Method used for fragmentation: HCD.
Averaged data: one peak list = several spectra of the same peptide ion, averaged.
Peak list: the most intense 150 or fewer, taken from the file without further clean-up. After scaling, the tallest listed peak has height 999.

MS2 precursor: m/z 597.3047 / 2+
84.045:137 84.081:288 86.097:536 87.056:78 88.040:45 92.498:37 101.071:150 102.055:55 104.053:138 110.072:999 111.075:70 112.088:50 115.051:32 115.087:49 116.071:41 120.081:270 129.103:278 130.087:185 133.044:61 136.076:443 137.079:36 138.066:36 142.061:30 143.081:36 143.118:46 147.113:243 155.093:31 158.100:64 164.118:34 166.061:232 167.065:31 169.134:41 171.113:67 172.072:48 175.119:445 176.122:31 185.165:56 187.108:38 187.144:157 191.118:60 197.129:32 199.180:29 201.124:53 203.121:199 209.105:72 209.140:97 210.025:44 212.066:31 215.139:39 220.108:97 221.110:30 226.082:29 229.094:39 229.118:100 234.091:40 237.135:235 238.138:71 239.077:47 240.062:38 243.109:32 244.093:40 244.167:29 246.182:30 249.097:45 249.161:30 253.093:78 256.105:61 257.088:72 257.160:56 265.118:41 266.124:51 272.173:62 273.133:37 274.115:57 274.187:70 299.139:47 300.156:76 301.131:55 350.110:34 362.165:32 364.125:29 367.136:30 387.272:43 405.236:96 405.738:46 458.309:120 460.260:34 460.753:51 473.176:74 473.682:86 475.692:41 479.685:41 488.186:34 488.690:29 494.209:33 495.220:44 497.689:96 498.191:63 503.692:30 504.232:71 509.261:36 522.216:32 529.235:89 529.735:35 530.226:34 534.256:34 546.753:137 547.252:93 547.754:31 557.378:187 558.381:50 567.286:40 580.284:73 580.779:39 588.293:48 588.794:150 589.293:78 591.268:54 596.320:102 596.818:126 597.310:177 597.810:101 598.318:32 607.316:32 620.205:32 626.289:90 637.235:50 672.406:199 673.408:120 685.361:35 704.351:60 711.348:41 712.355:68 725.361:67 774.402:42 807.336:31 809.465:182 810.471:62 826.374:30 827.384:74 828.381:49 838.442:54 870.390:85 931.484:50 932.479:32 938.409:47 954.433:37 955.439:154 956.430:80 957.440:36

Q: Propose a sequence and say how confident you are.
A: (+27.99)-NNQHDVAIVR
Estimated probability: 0.99

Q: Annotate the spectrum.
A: 84.05 (immonium Q-NH3) | 86.10 (immonium L/I) | 87.06 (immonium N) | 88.04 (immonium D) | 101.07 (immonium Q) | 110.07 (immonium H) | 111.08 (immonium H isotope) | 112.09 (immonium R-NH3) | 115.05 (a1) | 175.12 (y1) | 176.12 (y1 isotope) | 229.09 (a2) | 239.08 (b2-H2O) | 240.06 (b2-NH3) | 257.09 (b2) | 257.16 (y2-NH3) | 274.19 (y2) | 367.14 (b3-H2O) | 387.27 (y3) | 405.24 (y7²⁺) | 405.74 (y7²⁺ isotope) | 458.31 (y4) | 460.26 (y8-H2O²⁺) | 460.75 (y8-NH3²⁺) | 557.38 (y5) | 558.38 (y5 isotope) | 588.79 (precursor-NH3²⁺) | 589.29 (precursor-NH3²⁺ isotope) | 597.31 (precursor²⁺) | 597.81 (precursor²⁺ isotope) | 598.32 (precursor²⁺ 2nd isotope) | 620.21 (b5-NH3) | 637.24 (b5) | 672.41 (y6) | 673.41 (y6 isotope) | 807.34 (b7) | 809.47 (y7) | 810.47 (y7 isotope)

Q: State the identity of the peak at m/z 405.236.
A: For m/z 405.236, the assignment is y7²⁺: the last 7 residues (HDVAIVR), charge 2+.

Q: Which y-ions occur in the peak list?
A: y1, y2, y3, y4, y5, y6 and y7.